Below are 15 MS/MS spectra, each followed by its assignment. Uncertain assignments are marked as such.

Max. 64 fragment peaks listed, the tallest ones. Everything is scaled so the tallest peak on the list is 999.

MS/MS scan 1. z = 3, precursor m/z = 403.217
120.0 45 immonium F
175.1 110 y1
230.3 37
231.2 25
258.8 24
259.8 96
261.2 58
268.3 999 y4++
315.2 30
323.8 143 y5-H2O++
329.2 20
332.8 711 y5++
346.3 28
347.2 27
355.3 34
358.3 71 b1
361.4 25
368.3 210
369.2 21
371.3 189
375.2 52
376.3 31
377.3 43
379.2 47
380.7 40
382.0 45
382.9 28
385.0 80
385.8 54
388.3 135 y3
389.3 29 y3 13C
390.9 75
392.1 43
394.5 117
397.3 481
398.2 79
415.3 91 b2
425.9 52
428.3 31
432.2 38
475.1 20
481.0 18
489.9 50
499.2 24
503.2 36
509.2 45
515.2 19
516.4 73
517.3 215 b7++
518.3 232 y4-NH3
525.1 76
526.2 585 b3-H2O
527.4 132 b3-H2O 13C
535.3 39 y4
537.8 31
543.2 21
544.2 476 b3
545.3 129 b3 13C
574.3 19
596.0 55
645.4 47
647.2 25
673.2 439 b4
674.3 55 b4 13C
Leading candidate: [+229.1629]-QGEEFGRR (95%)
Elemental formula: C48[13C]4H83N16[15N]O16 | Intensity explained: 63% | Cleavages seen: 6 of 7 | Precursor neutral mass: 1206.629 Da

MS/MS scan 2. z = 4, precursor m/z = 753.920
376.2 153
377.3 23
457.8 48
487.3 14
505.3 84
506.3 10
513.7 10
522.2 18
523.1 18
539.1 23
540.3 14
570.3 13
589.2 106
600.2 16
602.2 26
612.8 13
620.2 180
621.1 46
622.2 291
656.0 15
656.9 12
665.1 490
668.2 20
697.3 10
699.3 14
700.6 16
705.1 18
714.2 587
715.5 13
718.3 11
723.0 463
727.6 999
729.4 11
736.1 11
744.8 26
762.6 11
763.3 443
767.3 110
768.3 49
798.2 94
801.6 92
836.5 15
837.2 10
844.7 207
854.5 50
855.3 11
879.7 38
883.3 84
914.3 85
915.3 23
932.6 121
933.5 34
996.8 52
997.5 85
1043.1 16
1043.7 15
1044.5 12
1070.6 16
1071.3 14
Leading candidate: unassigned
Precursor neutral mass: 3011.651 Da

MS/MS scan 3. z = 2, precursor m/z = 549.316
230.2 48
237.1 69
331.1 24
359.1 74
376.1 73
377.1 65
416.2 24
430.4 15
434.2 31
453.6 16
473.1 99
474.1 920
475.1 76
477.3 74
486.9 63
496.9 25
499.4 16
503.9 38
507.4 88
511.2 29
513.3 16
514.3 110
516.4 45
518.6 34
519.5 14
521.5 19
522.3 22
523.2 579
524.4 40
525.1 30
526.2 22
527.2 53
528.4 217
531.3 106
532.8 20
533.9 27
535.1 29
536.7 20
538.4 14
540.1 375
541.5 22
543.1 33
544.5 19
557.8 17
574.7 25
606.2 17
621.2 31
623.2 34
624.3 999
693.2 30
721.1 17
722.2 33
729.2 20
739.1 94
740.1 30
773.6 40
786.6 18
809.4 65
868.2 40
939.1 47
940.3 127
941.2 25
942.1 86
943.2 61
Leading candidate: none found
Precursor neutral mass: 1096.617 Da

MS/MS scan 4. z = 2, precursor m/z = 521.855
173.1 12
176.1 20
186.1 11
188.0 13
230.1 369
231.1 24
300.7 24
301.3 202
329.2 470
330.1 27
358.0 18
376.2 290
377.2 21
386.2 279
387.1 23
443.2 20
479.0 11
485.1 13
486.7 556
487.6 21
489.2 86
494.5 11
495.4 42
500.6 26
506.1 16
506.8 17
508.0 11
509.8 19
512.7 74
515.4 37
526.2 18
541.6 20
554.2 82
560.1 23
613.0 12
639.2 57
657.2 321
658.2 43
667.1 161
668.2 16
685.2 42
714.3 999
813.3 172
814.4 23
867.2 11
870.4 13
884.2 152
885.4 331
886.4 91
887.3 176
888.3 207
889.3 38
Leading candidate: unidentified
Precursor neutral mass: 1041.695 Da

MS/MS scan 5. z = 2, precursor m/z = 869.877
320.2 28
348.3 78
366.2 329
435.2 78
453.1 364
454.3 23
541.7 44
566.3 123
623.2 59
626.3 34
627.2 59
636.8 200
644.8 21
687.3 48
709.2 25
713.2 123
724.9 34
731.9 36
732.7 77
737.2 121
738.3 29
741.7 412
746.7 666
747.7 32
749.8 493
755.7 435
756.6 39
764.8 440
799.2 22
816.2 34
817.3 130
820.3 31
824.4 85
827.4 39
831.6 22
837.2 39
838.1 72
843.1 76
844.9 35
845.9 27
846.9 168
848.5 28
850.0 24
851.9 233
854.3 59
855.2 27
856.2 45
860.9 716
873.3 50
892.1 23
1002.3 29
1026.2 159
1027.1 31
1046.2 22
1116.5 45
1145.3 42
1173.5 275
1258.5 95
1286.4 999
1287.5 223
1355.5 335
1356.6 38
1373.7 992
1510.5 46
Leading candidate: no peptide assigned
Precursor neutral mass: 1737.739 Da

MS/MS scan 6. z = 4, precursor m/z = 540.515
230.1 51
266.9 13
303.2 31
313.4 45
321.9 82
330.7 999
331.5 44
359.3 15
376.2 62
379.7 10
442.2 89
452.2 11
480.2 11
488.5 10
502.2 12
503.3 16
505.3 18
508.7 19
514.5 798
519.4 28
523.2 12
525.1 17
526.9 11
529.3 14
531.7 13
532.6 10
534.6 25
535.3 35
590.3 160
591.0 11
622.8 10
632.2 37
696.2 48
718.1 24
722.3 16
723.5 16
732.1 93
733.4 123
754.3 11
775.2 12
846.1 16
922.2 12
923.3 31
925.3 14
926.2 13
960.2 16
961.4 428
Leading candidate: no reliable match
Precursor neutral mass: 2158.031 Da

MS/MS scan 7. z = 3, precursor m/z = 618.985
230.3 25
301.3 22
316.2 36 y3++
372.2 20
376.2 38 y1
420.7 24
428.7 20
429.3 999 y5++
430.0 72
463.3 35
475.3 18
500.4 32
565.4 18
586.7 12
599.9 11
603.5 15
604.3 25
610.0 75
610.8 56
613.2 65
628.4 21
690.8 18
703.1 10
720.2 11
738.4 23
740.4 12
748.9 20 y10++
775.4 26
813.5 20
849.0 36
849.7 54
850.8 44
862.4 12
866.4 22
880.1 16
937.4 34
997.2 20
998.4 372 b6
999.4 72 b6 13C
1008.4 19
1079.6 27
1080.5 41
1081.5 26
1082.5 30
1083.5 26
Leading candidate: [+229.1629]-ESNC[+57.0215]YDPERVK[+229.1629] (85%)
Elemental formula: C73[13C]8H129N19[15N]2O26S | Intensity explained: 58% | Cleavages seen: 4 of 10 | Precursor neutral mass: 1853.933 Da

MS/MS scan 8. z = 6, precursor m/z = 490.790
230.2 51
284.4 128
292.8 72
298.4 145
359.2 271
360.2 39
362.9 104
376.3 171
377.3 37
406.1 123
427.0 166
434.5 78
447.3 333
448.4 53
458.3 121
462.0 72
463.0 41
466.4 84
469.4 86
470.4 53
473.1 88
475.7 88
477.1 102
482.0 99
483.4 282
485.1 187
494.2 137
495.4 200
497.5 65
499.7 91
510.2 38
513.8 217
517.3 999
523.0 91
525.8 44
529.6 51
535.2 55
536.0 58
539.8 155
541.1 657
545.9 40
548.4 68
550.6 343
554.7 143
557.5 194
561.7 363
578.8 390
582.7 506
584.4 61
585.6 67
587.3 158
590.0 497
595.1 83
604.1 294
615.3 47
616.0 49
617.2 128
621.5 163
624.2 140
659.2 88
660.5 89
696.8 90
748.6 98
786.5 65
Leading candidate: unidentified
Precursor neutral mass: 2938.696 Da

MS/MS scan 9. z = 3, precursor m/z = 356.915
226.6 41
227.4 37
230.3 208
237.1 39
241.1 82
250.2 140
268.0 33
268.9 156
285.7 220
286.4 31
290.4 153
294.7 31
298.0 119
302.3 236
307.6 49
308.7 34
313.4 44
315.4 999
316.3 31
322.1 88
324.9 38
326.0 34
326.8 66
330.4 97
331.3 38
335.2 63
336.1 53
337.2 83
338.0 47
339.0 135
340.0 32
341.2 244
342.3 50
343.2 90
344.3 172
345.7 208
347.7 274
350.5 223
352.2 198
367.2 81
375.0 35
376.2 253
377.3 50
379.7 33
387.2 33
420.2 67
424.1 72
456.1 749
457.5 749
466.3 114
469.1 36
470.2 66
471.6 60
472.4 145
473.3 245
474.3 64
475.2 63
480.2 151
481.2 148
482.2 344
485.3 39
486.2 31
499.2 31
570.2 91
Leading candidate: unassigned
Precursor neutral mass: 1067.723 Da

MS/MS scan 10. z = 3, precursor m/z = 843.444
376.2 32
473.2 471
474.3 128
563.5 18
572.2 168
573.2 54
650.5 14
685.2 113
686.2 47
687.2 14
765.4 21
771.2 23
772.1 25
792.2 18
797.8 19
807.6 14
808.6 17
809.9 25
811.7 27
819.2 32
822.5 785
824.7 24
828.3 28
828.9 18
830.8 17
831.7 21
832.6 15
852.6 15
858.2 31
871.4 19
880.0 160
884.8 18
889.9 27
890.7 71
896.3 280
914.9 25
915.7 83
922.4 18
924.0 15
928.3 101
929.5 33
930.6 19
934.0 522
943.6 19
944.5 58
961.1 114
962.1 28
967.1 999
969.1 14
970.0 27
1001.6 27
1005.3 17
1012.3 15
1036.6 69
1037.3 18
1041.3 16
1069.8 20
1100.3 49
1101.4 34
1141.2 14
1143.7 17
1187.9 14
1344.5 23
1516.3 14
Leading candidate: no reliable match
Precursor neutral mass: 2527.310 Da

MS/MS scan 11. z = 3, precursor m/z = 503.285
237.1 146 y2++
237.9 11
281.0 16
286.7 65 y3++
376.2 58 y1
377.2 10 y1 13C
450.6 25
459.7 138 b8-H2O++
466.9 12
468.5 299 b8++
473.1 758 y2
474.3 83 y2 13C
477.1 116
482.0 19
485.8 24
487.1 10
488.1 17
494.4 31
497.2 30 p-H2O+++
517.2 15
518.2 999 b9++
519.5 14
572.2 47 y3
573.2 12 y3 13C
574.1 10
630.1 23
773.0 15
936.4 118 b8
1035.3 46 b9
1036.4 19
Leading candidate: [+42.0106]-MNALYVTTVPK[+229.1629] (65%)
Precursor neutral mass: 1506.833 Da

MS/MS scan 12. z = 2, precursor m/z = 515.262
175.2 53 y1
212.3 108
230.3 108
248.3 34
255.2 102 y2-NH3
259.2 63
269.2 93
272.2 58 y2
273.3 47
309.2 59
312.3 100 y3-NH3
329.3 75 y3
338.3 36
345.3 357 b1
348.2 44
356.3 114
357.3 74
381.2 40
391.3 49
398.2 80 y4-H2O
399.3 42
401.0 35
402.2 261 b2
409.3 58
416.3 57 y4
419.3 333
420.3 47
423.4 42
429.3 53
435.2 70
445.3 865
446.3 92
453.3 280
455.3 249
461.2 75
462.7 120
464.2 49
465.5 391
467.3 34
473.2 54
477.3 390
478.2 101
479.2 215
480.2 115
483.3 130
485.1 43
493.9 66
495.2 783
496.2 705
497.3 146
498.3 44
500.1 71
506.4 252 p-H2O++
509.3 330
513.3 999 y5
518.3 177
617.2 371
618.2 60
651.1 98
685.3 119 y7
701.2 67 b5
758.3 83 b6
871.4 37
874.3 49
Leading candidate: [+229.1629]-DGDPSGPR (95%)
Elemental formula: C39[13C]4H69N12[15N]O16 | Intensity explained: 26% | Cleavages seen: 7 of 7 | Precursor neutral mass: 1028.509 Da

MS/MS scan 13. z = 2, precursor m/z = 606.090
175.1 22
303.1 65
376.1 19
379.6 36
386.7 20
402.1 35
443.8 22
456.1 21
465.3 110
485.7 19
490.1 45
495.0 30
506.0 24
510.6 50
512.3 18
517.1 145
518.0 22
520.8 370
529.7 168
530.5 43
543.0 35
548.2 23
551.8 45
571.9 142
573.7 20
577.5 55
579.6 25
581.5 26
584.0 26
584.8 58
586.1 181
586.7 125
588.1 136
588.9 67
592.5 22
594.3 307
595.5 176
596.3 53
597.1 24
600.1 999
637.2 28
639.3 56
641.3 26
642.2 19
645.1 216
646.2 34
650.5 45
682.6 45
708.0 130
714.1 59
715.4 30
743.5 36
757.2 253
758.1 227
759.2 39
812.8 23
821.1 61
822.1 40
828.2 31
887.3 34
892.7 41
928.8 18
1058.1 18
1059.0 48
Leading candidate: no reliable match
Precursor neutral mass: 1210.165 Da

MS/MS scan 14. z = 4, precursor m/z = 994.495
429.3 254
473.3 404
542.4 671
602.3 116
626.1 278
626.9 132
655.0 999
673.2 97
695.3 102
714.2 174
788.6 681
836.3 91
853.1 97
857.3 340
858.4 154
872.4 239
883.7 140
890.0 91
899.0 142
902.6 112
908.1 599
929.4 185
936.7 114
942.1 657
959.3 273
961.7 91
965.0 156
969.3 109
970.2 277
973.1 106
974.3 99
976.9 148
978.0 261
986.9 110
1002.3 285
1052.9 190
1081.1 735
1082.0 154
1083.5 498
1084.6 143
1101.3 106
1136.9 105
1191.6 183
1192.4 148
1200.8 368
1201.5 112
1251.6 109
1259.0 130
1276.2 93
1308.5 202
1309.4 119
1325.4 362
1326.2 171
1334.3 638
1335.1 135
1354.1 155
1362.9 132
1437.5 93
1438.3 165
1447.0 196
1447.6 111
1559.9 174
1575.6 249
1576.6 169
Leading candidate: no reliable match
Precursor neutral mass: 3973.951 Da

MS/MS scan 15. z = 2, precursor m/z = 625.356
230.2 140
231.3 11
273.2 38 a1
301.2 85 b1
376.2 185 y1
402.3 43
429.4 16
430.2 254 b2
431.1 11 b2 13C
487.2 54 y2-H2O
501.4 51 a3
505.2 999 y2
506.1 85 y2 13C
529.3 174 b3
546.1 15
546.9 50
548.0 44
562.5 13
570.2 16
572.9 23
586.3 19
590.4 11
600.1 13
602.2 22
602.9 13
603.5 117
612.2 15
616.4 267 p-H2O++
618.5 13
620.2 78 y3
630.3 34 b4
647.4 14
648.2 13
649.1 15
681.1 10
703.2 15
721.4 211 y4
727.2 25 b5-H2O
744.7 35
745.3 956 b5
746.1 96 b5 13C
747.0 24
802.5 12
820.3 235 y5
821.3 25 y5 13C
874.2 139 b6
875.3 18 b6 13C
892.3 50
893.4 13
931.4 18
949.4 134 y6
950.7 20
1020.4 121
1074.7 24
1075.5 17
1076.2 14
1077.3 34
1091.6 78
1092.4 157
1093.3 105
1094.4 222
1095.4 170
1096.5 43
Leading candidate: [+229.1629]-AEVTDEK[+229.1629] (90%)
Elemental formula: C48[13C]8H94N10[15N]2O19 | Intensity explained: 69% | Cleavages seen: 6 of 6 | Precursor neutral mass: 1248.697 Da

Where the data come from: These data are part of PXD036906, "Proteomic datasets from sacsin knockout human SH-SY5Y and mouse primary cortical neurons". Material from Mus musculus was analysed. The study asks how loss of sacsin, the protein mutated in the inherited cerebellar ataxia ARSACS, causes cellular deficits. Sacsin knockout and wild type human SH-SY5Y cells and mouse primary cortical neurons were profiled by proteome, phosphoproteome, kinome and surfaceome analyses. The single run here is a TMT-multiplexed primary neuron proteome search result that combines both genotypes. Proteins were proteolysed with trypsin. Fragmentation method: CID. Fragment m/z values are accurate only to about 0.5.